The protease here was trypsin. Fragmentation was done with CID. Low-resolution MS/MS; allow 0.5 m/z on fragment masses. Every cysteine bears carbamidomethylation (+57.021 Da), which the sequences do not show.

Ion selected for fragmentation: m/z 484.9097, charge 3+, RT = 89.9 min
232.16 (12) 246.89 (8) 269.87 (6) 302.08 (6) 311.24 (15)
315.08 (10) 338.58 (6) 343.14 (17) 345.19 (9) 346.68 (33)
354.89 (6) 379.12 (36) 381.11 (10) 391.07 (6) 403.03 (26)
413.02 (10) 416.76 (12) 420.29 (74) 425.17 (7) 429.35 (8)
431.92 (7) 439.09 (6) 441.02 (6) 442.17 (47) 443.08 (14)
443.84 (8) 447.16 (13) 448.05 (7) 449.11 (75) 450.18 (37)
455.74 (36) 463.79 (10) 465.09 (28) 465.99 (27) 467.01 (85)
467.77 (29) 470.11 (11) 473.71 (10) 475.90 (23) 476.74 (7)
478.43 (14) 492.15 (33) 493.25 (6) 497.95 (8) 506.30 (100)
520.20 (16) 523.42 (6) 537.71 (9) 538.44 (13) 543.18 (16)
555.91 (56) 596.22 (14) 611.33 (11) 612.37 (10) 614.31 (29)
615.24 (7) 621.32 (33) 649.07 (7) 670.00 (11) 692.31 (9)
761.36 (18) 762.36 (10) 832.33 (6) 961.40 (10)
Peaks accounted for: [(232.16, "y2 +GR"), (379.12, "y3 +M(+15.99)"), (492.15, "y4 +L"), (621.32, "y5 +E"), (311.24, "y5++"), (692.31, "y6 +A"), (346.68, "y6++"), (420.29, "y7++ +F"), (455.74, "y8++ +A"), (506.30, "y9++ +T"), (555.91, "y10++ +V"), (670.00, "y12++ +DL"), (343.14, "b4"), (442.17, "b5 +V"), (543.18, "b6 +T"), (614.31, "b7 +A"), (761.36, "b8 +F"), (381.11, "b8++"), (832.33, "b9 +A"), (416.76, "b9++"), (961.40, "b10 +E"), (537.71, "b11++ +L"), (611.33, "b12++ +M(+15.99)"), (596.22, "b7-H2O"), (443.08, "b5 M+1"), (493.25, "y4 M+1"), (615.24, "b7 M+1"), (762.36, "b8 M+1")]
Possible sequences:
1. GGDLVTAFAELM(+15.99)GR: very high
Precursor error: -0.4 ppm
Bonds covered: 10 of 13
Observed mass: 1451.707 Da